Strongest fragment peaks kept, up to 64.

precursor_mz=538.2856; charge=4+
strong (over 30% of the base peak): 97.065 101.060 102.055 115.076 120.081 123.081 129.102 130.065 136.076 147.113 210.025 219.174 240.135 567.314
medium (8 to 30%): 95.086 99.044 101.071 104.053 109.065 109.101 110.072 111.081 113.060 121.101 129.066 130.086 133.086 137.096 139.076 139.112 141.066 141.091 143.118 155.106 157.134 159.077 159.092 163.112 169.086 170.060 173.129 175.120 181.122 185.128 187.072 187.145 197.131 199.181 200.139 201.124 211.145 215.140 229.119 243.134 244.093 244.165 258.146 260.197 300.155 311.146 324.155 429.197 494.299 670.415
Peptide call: ADLEMQIENLKEELAYLK 90%
Modified residues: none
Formula: C95H156N22O32S
Calculated mass: 2149.0977 Da
Error: +7.3 ppm
Explained intensity: 27%
Cleavages seen: 6 of 17
Precursor neutral mass: 2149.113 Da
Residues whose order the peaks leave open: A1-D2, M5-L14, A15-Y16
Ions assigned: 101.071 -> Imm-Q, 102.055 -> Imm-E, 104.053 -> Imm-M, 129.102 -> y1-H2O, 130.086 -> y1-NH3, 136.076 -> Imm-Y, 147.113 -> y1, 159.077 -> a2, 187.072 -> b2, 260.197 -> y2, 300.155 -> b3, 429.197 -> b4, 494.299 -> y4

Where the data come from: Sampled organism(s): Homo sapiens. Proteins were digested with trypsin. Fragment ions were generated by HCD.